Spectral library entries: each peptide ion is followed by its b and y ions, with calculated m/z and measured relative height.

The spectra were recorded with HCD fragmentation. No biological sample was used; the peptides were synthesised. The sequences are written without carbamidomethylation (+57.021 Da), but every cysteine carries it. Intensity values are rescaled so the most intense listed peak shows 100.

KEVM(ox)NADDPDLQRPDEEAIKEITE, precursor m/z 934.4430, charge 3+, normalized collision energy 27
148.060(6) "y_1+"
249.108(34) "y_2+"
258.145(6) "b_2+"
357.213(12) "b_3+"
362.192(6) "y_3+"
491.235(6) "y_4+"
504.249(6) "b_4+"
619.330(19) "y_5+"
689.329(3) "b_6+"
764.857(12) "b_13++"
804.356(16) "b_7+"
835.933(19) "y_14++"
870.896(16) "b_15++"
919.383(66) "b_8+"
935.418(100) "b_16++"
941.973(62) "y_16++"
999.487(9) "y_17++"
999.939(19) "b_17++"
1035.458(44) "b_18++"
1057.000(3) "y_18++"
1061.536(6) "y_9+"
1092.000(75) "b_19++"
1092.519(72) "y_19++"
1131.462(12) "b_10+"
1149.540(6) "y_20++"
1156.047(9) "b_20++"
1277.110(3) "b_22++"

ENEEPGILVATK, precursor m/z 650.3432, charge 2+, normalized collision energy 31
147.113(3) "y_1+"
244.093(12) "b_2+"
248.160(5) "y_2+"
319.198(13) "y_3+"
373.135(11) "b_3+"
399.758(20) "y_8++"
418.266(11) "y_4+"
502.178(2) "b_4+"
531.350(15) "y_5+"
644.434(3) "y_6+"
701.456(9) "y_7+"
798.508(100) "y_8+"
927.551(10) "y_9+"
1056.594(9) "y_10+"

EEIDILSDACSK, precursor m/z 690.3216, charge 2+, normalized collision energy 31
147.113(5) "y_1+"
234.145(8) "y_2+"
259.092(57) "b_2+"
372.177(6) "b_3+"
394.175(18) "y_3+"
465.213(26) "y_4+"
487.203(19) "b_4+"
580.240(17) "y_5+"
600.288(8) "b_5+"
667.272(80) "y_6+"
780.356(100) "y_7+"
893.440(27) "y_8+"
1008.467(52) "y_9+"
1121.551(24) "y_10+"

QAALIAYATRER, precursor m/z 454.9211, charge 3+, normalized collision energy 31
136.074(8) "immonium Y"
175.119(12) "y_1+"
200.103(4) "b_2+"
271.140(2) "b_3+"
304.162(2) "y_2+"
316.677(3) "y_5++"
398.209(12) "y_6++"
433.728(89) "y_7++"
490.270(100) "y_8++"
546.812(38) "y_9++"
561.310(2) "y_4+"
582.330(77) "y_10++"
594.822(2) "b_11++"
617.849(19) "y_11++"
632.347(3) "y_5+"
795.411(3) "y_6+"
866.448(4) "y_7+"

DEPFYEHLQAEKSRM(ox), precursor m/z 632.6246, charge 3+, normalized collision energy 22
245.077(60) "b_2+"
558.285(5) "y_9++"
622.806(15) "y_10++"
704.338(20) "y_11++"
777.872(15) "y_12++"
826.398(100) "y_13++"

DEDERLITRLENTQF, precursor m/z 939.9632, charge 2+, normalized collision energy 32
166.086(2) "y_1+"
245.077(3) "b_2+"
294.145(4) "y_2+"
360.104(3) "b_3+"
395.193(1) "y_3+"
564.786(2) "b_9++"
645.247(4) "b_5+"
685.849(10) "b_11++"
695.894(14) "y_11++"
742.871(3) "b_12++"
758.332(1) "b_6+"
760.415(100) "y_12++"
793.394(3) "b_13++"
817.928(16) "y_13++"
857.424(8) "b_14++"
871.416(4) "b_7+"
882.450(46) "y_14++"
907.463(2) "y_7+"
972.463(2) "b_8+"
1008.511(3) "y_8+"
1121.595(4) "y_9+"
1234.679(5) "y_10+"

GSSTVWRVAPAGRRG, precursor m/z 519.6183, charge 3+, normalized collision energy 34
145.061(44) "b_2+"
232.140(15) "y_2+"
307.180(21) "y_6++"
342.699(17) "y_7++"
387.698(10) "b_7++"
392.233(25) "y_8++"
445.263(13) "y_4+"
470.283(13) "y_9++"
563.323(50) "y_10++"
612.857(48) "y_11++"
613.353(79) "y_6+"
663.381(67) "y_12++"
706.897(100) "y_13++"
774.389(13) "b_7+"
944.495(10) "b_9+"